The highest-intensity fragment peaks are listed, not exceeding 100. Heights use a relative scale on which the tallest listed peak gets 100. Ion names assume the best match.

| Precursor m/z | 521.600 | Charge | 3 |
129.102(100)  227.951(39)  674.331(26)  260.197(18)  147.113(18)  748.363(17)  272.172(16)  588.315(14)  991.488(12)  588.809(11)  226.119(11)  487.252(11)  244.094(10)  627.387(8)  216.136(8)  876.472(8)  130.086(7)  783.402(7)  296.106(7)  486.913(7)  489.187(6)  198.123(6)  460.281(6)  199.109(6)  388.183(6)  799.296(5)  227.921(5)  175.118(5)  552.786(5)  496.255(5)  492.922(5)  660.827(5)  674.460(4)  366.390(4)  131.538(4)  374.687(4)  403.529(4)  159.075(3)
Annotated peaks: 129.102 is y1-H2O; 674.331 is y12 2+; 260.197 is y2; 147.113 is y1; 748.363 is y6; 588.315 is y10 2+; 991.488 is y8; 487.252 is y8-H2O 2+; 244.094 is int(GDA); 216.136 is b2; 876.472 is y7; 130.086 is y1-NH3; 198.123 is b2-H2O; 460.281 is y4; 199.109 is b2-NH3; 388.183 is b4; 552.786 is y9 2+; 496.255 is y8 2+; 374.687 is y6 2+
Best hit: SKGDALDKC(+57.02)QAELK
Certainty: very high
Other possibilities: n/a
Calculated monoisotopic mass: 1561.7770 Da
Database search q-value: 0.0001

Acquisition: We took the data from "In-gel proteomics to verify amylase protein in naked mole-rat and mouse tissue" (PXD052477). Species listed for the study: Mus musculus and Heterocephalus glaber. Sample conditions: extract: in-gel tryptic digest. Protease: trypsin. Precursors were fragmented using HCD; instrument: Orbitrap Exploris 480.